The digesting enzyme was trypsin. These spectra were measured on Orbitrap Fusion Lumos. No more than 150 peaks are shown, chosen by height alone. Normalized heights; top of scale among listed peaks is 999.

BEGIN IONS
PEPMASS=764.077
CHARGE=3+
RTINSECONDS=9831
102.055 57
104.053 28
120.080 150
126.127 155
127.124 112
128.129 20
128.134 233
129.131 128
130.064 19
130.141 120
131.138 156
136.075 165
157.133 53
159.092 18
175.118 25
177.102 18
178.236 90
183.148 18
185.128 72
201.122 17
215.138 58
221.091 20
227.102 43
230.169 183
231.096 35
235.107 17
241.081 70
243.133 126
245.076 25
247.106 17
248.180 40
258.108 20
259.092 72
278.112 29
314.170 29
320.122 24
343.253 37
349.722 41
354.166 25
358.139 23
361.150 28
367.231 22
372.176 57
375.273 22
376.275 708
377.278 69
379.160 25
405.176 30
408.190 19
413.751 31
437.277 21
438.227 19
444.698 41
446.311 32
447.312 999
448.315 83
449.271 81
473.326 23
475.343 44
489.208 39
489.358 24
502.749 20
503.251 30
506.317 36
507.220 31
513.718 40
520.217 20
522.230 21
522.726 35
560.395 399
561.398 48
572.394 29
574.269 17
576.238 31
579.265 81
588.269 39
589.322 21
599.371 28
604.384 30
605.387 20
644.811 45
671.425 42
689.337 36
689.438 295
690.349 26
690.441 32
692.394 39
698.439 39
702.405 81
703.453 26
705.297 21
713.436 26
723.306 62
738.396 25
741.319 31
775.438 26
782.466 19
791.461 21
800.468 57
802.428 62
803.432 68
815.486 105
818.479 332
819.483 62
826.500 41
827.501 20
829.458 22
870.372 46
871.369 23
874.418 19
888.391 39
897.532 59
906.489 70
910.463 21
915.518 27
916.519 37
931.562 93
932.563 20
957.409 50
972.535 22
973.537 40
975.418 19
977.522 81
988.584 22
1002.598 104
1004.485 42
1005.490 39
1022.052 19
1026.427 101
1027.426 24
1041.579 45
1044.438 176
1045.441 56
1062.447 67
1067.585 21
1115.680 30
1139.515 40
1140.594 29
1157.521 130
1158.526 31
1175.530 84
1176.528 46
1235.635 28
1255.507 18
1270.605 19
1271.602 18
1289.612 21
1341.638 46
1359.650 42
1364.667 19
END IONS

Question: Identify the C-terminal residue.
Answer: K = lysine.

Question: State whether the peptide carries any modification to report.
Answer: Yes. On the peptide: a TMT 6/10/11-plex tag on K20.

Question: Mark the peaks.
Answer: [(376.275, "y_1"), (447.312, "y_2"), (560.395, "y_3"), (689.438, "y_4"), (818.479, "y_5"), (931.562, "y_6"), (1002.598, "y_7"), (1115.680, "y_8"), (221.091, "b_2"), (278.112, "b_3"), (379.160, "b_4"), (507.220, "b_6"), (741.319, "b_8"), (888.391, "b_9"), (975.418, "b_10"), (1062.447, "b_11"), (1175.530, "b_12"), (1359.650, "b_14"), (671.425, "y_4-H2O"), (800.468, "y_5-H2O"), (361.150, "b_4-H2O"), (489.208, "b_6-H2O"), (576.238, "b_7-H2O"), (723.306, "b_8-H2O"), (870.372, "b_9-H2O"), (957.409, "b_10-H2O"), (1044.438, "b_11-H2O"), (1157.521, "b_12-H2O"), (1270.605, "b_13-H2O"), (1341.638, "b_14-H2O"), (157.133, "internal-LA-CO"), (185.128, "internal-LA"), (201.122, "internal-SI"), (215.138, "internal-IE-CO"), (231.096, "internal-EE-CO"), (235.107, "internal-SF"), (241.081, "internal-EE-H2O"), (243.133, "internal-IE"), (259.092, "internal-EE"), (314.170, "internal-AIE"), (354.166, "internal-IEE-H2O"), (372.176, "internal-IEE"), (102.055, "imm E"), (120.080, "imm F"), (136.075, "imm Y"), (230.169, "intact tag"), (126.127, "reporter ion"), (127.124, "reporter ion"), (128.129, "reporter ion"), (128.134, "reporter ion"), (129.131, "reporter ion"), (130.141, "reporter ion"), (131.138, "reporter ion"), (377.278, "y_1 13C"), (448.315, "y_2 13C"), (561.398, "y_3 13C"), (690.441, "y_4 13C"), (819.483, "y_5 13C"), (871.369, "b_9-H2O 13C"), (932.563, "y_6 13C"), (1045.441, "b_11-H2O 13C"), (1158.526, "b_12-H2O 13C"), (1176.528, "b_12 13C"), (1271.602, "b_13-H2O 13C")]

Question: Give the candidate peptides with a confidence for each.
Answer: YGGTGASFFSSILAIEELAK[TMT6plex] - confident

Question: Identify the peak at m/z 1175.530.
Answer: m/z 1175.530 is b_12: the first 12 residues (YGGTGASFFSSI), charge 1+.

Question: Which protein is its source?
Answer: Short/branched chain specific acyl-CoA dehydrogenase, mitochondrial (ACADSB, A0ABI7X857), residues 147 to 166.